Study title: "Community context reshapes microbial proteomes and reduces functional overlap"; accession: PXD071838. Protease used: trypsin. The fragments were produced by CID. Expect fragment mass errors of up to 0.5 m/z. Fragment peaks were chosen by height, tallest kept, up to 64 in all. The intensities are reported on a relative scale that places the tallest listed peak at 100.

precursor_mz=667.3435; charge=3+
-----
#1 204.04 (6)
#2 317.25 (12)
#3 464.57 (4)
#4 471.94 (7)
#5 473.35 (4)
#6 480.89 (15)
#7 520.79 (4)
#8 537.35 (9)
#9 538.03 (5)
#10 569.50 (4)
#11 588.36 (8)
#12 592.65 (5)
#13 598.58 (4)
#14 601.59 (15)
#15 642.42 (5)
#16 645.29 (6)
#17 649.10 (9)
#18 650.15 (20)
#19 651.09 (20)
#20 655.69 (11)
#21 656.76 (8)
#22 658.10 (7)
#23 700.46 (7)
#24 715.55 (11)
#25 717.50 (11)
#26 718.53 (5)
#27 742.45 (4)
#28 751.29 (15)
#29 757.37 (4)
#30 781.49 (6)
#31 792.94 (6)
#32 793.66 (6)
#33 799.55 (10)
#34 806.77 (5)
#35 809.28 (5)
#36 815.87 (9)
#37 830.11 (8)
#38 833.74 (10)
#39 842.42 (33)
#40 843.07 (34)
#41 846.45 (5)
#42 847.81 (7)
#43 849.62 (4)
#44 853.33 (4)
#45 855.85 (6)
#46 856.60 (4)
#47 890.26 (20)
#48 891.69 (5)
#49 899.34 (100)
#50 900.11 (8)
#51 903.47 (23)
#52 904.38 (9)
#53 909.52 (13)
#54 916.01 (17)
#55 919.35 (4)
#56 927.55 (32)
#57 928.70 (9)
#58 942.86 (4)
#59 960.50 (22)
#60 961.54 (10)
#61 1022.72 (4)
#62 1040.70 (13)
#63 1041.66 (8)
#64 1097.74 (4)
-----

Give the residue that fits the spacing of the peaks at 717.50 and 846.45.
A residue mass of 129.04, that of glutamate (E), matches the observed gap of 128.95.

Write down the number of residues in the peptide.
Number of residues: 21.

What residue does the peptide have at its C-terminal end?
It is lysine (K).

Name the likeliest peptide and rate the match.
GLSIEAEVGAIGGEEDGVIGK
Confidence: 99%
Other candidates: n/a

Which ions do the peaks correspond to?
mz,ion
317.25,y3
473.35,y5
480.89,y10^2+
537.35,y11^2+
588.36,y6
601.59,y13^2+
715.55,y15^2+
717.50,y7
718.53,y7 isotope
751.29,y16^2+
781.49,b8-18
792.94,b17^2+
799.55,b8
815.87,y17^2+
833.74,b18-18^2+
842.42,b18^2+
846.45,y8
856.60,b9
890.26,b19-18^2+
899.34,b19^2+
903.47,y9
904.38,y9 isotope
909.52,b10-18
927.55,b10 or b20^2+
960.50,y10
961.54,y10 isotope
1040.70,b11
1041.66,b11 isotope
1097.74,b12

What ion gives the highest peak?
m/z 899.34 = b19^2+; the first 19 residues (GLSIEAEVGAIGGEEDGVI), charge 2+.

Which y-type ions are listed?
y3, y5, y6, y7, y8, y9, y10, y11, y13, y15, y16 and y17.

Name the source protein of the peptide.
Fructose-bisphosphate aldolase, class II (SAMN02745229_02532, A0A1M5ZPN4, Butyrivibrio fibrisolvens), residues 129 to 149.